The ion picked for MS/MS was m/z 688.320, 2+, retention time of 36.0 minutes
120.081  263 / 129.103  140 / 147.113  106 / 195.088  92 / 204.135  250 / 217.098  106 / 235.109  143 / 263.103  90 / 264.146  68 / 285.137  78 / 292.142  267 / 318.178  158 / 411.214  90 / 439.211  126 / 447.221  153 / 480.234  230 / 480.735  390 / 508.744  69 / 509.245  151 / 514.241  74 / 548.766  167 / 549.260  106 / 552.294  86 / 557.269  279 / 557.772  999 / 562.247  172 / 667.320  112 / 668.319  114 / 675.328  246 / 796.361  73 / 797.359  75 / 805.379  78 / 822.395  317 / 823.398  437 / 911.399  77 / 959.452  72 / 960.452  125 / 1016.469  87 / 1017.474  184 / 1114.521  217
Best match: FDPGHFLDENGK (0.99)
Modified residues: none | Molecular formula: C62H86N16O20 | Monoisotopic mass: 1374.6204 Da | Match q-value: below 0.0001 | Precursor neutral mass: 1374.625 Da | Order not fixed by the main ion series: F1-D2
Ion assignments: 147.113: y1+, 204.135: y2+, 318.178: y3+, 447.221: y4+, 562.247: y5+, 675.328: y6+, 822.395: y7+, 959.452: y8+, 480.234: y8++, 1016.469: y9+, 508.744: y9++, 557.269: y10++, 263.103: b2+, 129.103: y1-H2O+, 805.379: y7-NH3+, 911.399: b8-H2O+, 235.109: a2+, 195.088: internal GH, 285.137: internal HF, 292.142: internal PGH, 439.211: internal PGHF, 552.294: internal PGHFL, 667.320: internal PGHFLD, 120.081: imm(F)

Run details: Species sampled: Mus musculus. Conditions of this sample: material: liver; extract: carbamyl-lysine peptide immunoenrichment. Proteolysis was carried out with trypsin. Instrument: Orbitrap Fusion Lumos; fragmentation: HCD.